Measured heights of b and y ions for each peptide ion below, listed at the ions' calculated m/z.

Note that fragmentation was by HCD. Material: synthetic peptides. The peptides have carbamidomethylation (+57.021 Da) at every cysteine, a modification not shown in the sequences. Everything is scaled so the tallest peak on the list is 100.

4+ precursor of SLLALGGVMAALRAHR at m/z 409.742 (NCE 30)
pk 175.1190 24 y1
pk 201.1234 18 b2
pk 314.2074 4 b3
pk 362.2223 16 y6++
pk 385.2445 5 b4
pk 397.7408 60 y7++
pk 463.2611 100 y8++
pk 541.3060 8 y10++
pk 569.8167 59 y11++
pk 626.3588 25 y12++
pk 661.8773 5 y13++

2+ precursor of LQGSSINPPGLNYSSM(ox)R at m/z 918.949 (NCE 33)
pk 175.1190 8 y1
pk 242.1499 27 b2
pk 299.1714 14 b3
pk 386.2034 7 b4
pk 409.1864 4 y3
pk 473.2354 6 b5
pk 496.2184 5 y4
pk 520.7451 7 y9++
pk 569.2715 50 y10++
pk 586.3195 4 b6
pk 659.2817 3 y5
pk 700.3624 8 b7
pk 773.3246 6 y6
pk 943.4302 7 y8
pk 1040.4829 24 y9
pk 1137.5358 100 y10
pk 1251.5786 29 y11
pk 1364.6627 4 y12
pk 1595.7483 6 y15

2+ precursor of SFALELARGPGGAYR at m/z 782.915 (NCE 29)
pk 175.1190 94 y1
pk 235.1077 47 b2
pk 306.1448 89 b3
pk 409.2194 8 y3
pk 419.2289 11 b4
pk 509.2831 60 y10++
pk 548.2715 22 b5
pk 620.3151 24 y6
pk 630.3464 10 y12++
pk 665.8649 9 y13++
pk 677.3365 100 y7
pk 888.4938 45 b8
pk 945.5153 12 b9
pk 1390.7114 26 b14